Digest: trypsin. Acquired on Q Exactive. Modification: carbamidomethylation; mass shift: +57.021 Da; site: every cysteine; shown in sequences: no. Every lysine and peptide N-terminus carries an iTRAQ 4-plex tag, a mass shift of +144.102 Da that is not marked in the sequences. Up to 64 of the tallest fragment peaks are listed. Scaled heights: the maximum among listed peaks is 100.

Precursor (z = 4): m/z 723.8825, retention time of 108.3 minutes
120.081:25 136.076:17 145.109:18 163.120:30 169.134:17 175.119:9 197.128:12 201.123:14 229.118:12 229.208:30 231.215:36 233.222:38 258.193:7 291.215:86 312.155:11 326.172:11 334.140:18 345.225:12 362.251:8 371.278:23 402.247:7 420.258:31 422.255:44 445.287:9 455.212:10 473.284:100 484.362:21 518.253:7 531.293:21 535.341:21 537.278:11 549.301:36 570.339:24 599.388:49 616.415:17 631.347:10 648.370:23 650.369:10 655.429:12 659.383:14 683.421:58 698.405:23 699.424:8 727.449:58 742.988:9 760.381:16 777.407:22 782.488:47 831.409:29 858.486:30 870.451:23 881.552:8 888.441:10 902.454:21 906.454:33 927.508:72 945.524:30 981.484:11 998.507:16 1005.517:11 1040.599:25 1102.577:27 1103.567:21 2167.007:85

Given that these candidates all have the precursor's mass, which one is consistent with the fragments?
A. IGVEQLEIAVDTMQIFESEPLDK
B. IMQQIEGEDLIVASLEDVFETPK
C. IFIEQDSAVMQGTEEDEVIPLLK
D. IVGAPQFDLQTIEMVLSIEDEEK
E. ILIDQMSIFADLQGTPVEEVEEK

Answer: E
Ion types: b and y; matched: 2 for A, 2 for B, 2 for C, 5 for D and 15 for E.

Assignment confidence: almost certain, 99%
Fragment annotation: imm. F 120.081; intact tag 145.109; internal-PV-CO 169.134; internal-PV 197.128; internal-SI 201.123; internal-ID 229.118; b1+ 258.193; y1+ 291.215; internal-PVE 326.172; internal-FAD 334.140; b2+ 371.278; y2-H2O+ 402.247; y2+ 420.258; internal-PVEE 455.212; b3+ 484.362; y3-H2O+ 531.293; y3+ 549.301; b4+ 599.388; y4-NH3+ 631.347; y4+ 648.370; b5+ 727.449; y5-NH3+ 760.381; y5+ 777.407; b6+ 858.486; y6-H2O+ 888.441; y6+ 906.454; b7-H2O+ 927.508; b7+ 945.524; y7+ 1005.517; b8-H2O+ 1040.599; y8+ 1102.577